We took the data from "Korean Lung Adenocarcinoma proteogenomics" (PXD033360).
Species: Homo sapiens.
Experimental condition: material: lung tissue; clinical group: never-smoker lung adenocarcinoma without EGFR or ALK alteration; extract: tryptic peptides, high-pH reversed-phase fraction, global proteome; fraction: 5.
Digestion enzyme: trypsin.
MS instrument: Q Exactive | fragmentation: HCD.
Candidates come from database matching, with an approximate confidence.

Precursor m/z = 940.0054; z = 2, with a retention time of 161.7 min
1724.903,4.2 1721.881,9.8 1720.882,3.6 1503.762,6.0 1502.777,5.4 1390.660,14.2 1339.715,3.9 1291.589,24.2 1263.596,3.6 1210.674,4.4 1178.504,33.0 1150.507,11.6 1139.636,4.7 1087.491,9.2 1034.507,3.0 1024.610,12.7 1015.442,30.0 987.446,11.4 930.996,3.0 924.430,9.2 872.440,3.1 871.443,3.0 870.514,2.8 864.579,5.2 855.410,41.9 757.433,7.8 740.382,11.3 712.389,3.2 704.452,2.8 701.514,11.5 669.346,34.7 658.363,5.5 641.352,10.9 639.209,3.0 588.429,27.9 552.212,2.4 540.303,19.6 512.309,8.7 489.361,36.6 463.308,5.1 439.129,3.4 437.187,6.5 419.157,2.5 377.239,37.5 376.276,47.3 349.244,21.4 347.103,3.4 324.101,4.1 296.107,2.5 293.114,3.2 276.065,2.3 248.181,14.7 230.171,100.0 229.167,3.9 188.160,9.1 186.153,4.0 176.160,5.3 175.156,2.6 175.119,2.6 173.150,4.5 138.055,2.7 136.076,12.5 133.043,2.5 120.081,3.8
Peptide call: [+229.1629]-FYEADC[+57.0215]YIVLK[+229.1629]
Match probability: 0.99
Modified residues: a TMT 6/10/11-plex tag on the N-terminus, carbamidomethylation on C6 and a TMT 6/10/11-plex tag on K11
Formula: C83[13C]8H137N15[15N]2O23S
Mass error: -2.2 ppm
Intensity explained: 83%
Backbone bonds with an ion: 10 of 10
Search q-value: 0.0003
From protein: Protein flightless-1 homolog (FLII, Q13045)
Protein positions: 522-532
Matched peaks:
| m/z | ion |
|---|---|
| 120.081 | F immonium |
| 133.043 | C(cam) immonium |
| 136.076 | Y immonium |
| 230.171 | cleaved tag |
| 276.065 | int DC[+57.0215] |
| 293.114 | int YE |
| 296.107 | int C[+57.0215]Y-CO |
| 324.101 | int C[+57.0215]Y |
| 347.103 | int ADC[+57.0215] |
| 349.244 | a1 |
| 376.276 | y1 |
| 377.239 | b1 |
| 437.187 | int C[+57.0215]YI |
| 439.129 | int DC[+57.0215]Y |
| 489.361 | y2 |
| 512.309 | a2 |
| 540.303 | b2 |
| 552.212 | int DC[+57.0215]YI |
| 588.429 | y3 |
| 641.352 | a3 |
| 669.346 | b3 |
| 701.514 | y4 |
| 712.389 | a4 |
| 740.382 | b4 |
| 855.410 | b5 |
| 864.579 | y5 |
| 930.996 | p-H2O++ |
| 987.446 | a6 |
| 1015.442 | b6 |
| 1024.610 | y6 |
| 1139.636 | y7 |
| 1150.507 | a7 |
| 1178.504 | b7 |
| 1210.674 | y8 |
| 1263.596 | a8 |
| 1291.589 | b8 |
| 1339.715 | y9 |
| 1390.660 | b9 |
| 1502.777 | y10 |